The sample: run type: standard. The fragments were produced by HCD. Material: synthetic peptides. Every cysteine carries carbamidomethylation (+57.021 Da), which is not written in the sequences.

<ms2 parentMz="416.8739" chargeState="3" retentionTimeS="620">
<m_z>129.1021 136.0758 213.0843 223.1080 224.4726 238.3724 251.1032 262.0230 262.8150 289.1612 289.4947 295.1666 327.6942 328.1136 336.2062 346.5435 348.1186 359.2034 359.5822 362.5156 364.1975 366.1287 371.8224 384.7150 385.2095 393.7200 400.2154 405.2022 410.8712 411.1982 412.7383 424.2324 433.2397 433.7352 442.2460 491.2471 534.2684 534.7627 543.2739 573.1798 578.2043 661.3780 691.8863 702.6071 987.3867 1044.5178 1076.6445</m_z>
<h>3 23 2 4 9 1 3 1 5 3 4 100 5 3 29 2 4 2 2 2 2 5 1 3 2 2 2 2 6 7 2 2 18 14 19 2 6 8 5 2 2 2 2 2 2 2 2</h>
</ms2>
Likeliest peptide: YSDPDRRPSR, 0.99
Calculated monoisotopic mass: 1247.6007 Da | Intensity explained: 83% | Bond coverage: 6 of 9 | Order not shown by the fragments: P8-R10
Matched peaks:
359.2034	y3
336.2062	y5(2+)
393.7200	y6(2+)
442.2460	y7(2+)
295.1666	y7(3+)
543.2739	y9(2+)
251.1032	b2
366.1287	b3
578.2043	b5
327.6942	y5-NH3(2+)
384.7150	y6-H2O(2+)
385.2095	y6-NH3(2+)
433.2397	y7-H2O(2+)
433.7352	y7-NH3(2+)
491.2471	y8-NH3(2+)
534.2684	y9-H2O(2+)
534.7627	y9-NH3(2+)
348.1186	b3-H2O
223.1080	a2
410.8712	parent-H2O(3+)
411.1982	parent-NH3(3+)
328.1136	int(DPD)
136.0758	immonium Y